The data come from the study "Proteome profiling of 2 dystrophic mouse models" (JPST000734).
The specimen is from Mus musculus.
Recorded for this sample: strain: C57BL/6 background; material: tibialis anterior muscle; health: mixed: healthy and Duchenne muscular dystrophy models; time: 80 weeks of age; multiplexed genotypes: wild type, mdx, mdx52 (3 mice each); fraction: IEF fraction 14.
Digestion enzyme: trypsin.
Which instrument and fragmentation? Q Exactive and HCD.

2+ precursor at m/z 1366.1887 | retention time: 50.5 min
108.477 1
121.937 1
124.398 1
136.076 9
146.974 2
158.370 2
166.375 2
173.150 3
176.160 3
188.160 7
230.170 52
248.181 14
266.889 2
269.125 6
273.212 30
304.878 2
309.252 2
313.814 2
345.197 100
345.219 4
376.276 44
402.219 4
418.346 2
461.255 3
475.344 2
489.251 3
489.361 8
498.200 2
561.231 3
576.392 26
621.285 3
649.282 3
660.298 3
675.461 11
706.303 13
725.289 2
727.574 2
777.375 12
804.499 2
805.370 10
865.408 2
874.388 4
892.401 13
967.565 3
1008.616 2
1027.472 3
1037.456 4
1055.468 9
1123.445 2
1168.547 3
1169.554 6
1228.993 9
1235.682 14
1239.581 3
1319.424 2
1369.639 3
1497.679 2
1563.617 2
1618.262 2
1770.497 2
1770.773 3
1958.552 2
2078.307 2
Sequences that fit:
* [TMT6plex]-N[Deamidated]GSC[Carbamidomethyl]GVSYIAQEPGNYEVSIK[TMT6plex] (confidence 99%)
Precursor mass error: +1.9 ppm
From protein: Filamin-B (Flnb, Q80X90)
Protein positions: 2245-2265
Protein's organism: Mus musculus
Observed mass: 2730.363 Da
Order taken from the database: Q11-E12, P13-N15
Peak identities:
- imm(Y), 136.076
- cleaved tag, 230.170
- internal PGN, 269.125
- b1, 345.197
- y1, 376.276
- b2, 402.219
- a3, 461.255
- b3, 489.251
- y2, 489.361
- internal PGNYE, 561.231
- y3, 576.392
- a4, 621.285
- b4, 649.282
- internal PGNYEV, 660.298
- y4, 675.461
- b5, 706.303
- a6, 777.375
- y5, 804.499
- b6, 805.370
- b7-18, 874.388
- b7, 892.401
- y6, 967.565
- a8, 1027.472
- b8-18, 1037.456
- b8, 1055.468
- b9, 1168.547
- y9, 1235.682
- b10, 1239.581